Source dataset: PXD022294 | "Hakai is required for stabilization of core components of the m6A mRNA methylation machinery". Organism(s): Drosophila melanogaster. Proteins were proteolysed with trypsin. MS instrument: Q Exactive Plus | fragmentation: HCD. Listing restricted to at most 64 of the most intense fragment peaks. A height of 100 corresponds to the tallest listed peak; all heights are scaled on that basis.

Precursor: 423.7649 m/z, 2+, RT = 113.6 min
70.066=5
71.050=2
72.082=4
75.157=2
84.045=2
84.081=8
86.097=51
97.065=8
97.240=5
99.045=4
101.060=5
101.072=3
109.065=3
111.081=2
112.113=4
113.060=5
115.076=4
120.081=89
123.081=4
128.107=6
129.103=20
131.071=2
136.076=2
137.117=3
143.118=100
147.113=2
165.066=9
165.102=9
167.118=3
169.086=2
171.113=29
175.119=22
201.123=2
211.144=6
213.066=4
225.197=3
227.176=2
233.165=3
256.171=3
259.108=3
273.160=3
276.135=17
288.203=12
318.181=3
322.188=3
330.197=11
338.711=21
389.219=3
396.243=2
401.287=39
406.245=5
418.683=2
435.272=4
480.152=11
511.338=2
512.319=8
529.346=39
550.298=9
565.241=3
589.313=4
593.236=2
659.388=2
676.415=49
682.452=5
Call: GLFQLLR
Estimated probability: 0.98
Molecular formula: C40H67N11O9
Precursor mass error: +3.5 ppm
Bond coverage: 5 of 6
Source protein: Protein downstream neighbor of son homolog (hd, Q9VNA8)
Protein positions: 252-258
Protein's organism: Drosophila melanogaster
Precursor neutral mass: 845.515 Da
Peak identities: 84.045 -> immonium Q-NH3, 86.097 -> immonium L/I, 101.072 -> immonium Q, 120.081 -> immonium F, 143.118 -> a2, 171.113 -> b2, 175.119 -> y1, 227.176 -> internal LL, 276.135 -> internal FQ, 288.203 -> y2, 318.181 -> b3, 330.197 -> y5-NH3^2+, 338.711 -> y5^2+, 389.219 -> internal LFQ, 401.287 -> y3, 511.338 -> y4-H2O, 512.319 -> y4-NH3, 529.346 -> y4, 659.388 -> y5-NH3, 676.415 -> y5